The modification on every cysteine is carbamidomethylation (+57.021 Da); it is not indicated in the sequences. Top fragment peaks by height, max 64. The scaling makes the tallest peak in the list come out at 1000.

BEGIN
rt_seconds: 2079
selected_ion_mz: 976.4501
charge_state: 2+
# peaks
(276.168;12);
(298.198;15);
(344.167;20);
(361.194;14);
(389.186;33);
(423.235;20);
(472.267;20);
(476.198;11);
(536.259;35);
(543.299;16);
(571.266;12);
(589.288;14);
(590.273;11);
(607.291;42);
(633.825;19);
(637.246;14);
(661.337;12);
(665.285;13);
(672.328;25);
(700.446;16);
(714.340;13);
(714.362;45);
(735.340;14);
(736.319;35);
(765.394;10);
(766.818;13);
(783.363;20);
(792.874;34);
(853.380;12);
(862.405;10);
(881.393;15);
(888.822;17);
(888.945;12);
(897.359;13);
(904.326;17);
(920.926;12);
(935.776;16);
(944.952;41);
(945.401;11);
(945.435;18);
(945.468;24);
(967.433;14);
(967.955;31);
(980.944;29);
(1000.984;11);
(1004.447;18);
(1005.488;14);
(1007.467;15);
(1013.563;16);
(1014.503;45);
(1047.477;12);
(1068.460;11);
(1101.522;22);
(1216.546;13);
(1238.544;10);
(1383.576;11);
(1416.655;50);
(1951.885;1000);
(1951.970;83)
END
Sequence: LM[Oxidation]GAFAEDSAQTYQFTR
Confidence: 0.99
Also possible: none close
Modifications: oxidation on M2 | Chemical formula: C85H126N22O29S | Monoisotopic mass: 1950.8782 Da | Mass error: +3.8 ppm | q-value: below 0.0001 | From protein: Acetyl-CoA acetyltransferase (CCNA_00938, A0A0H3C4Z7) | Residues: 160-176 | Order taken from the database: L1-A4, A10-T12, Y13-Q14, T16-R17
Ions assigned:
ion	m/z
y2	276.17
a4	361.19
b4	389.19
y3	423.24
b5	536.26
b6-H2O	589.29
b6	607.29
y5	714.36
b7	736.32
b10-CH4SO	945.44
p-H2O++	967.43
y8	1014.50
y9	1101.52
y10	1216.55
b12	1238.54
b13-H2O	1383.58
y12	1416.66
p	1951.89

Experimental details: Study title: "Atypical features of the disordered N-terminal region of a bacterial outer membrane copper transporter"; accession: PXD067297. Sample source (organism): Caulobacter vibrioides NA1000. Recorded for this sample: strain: NA1000; medium: PYE. Protein cleavage by trypsin. MS used: timsTOF Pro.